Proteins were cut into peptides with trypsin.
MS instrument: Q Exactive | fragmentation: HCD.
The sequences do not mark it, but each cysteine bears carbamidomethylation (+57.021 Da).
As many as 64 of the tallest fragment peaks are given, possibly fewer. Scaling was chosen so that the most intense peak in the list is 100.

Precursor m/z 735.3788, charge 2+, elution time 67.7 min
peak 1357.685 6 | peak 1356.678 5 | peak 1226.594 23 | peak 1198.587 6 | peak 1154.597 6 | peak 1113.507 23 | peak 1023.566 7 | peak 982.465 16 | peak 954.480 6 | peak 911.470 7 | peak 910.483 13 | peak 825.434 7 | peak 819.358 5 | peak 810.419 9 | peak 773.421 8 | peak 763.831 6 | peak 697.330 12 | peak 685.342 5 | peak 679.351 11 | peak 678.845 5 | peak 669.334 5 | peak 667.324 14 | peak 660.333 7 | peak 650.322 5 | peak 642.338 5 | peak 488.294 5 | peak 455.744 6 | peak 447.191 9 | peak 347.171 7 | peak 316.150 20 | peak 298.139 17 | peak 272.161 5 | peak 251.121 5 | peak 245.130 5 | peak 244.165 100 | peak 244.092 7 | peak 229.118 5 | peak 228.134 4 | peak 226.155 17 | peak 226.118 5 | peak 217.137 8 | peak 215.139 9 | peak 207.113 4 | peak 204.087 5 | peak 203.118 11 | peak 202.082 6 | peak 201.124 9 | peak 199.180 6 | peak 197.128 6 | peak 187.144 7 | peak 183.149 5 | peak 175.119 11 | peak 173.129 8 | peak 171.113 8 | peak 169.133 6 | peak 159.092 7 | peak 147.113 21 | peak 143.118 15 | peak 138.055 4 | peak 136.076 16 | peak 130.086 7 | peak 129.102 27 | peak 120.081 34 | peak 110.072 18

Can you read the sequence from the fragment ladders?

The 2+ precursor ion, m/z 735.3788, has neutral mass 1468.743 Da.

The y series is read from the C-terminus and starts from water plus a proton (19.018):
y1 147.113: +128.095 = K
y2 244.165: +97.052 = P
y4 488.294: +244.129 = possibly F + P, or L/I + M (order not shown)
y6 660.333: +172.039 = possibly D + G (order not shown)
y7 773.421: +113.088 = L/I
y8 910.483: +137.062 = H
y9 1023.566: +113.083 = L/I
y10 1154.597: +131.031 = M
From the final y ion to the full peptide (MH+): 315.15 = a gap, left open

With a proton (1.007) as the starting point, the b ladder from the N-terminus reads:
b 316.150: +315.143 = a gap, left open
b 447.191: +131.041 = M
b 697.330: +250.139 = possibly H + L/I (order not shown)
b 810.419: +113.089 = L/I
b 982.465: +172.046 = possibly D + G (order not shown)
b 1113.507: +131.042 = M
b 1226.594: +113.087 = L/I
Delta (MH+ - H2O - last b): 225.15 = possibly K + P (order not shown)

So far the sequence reads <315.143>MLHL<172.046>MLPK, with masses in place of the unread parts. Any L could be I.

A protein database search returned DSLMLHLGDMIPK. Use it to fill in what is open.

315.143 = DSL (calculated 315.143)
172.046 = GD (calculated 172.048)
Its calculated mass is 1468.742 Da, and the precursor gives 1468.743.

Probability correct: 0.99
Peak labels: imm H 110.07, y1-H2O 129.10, y1-NH3 130.09, LG-CO internal 143.12, y1 147.11, LG internal 171.11, SL-CO internal 173.13, SL internal 201.12, LM-CO internal 217.14, y2-H2O 226.16, y2 244.17, LM internal 245.13, b3-H2O 298.14, b3 316.15, b4 447.19, y8^2 455.74, y4 488.29, y6 660.33, a6 669.33, b6 697.33, y7 773.42, b7 810.42, y8 910.48, b9 982.47, y9 1023.57, b10 1113.51, y10 1154.60, b11 1226.59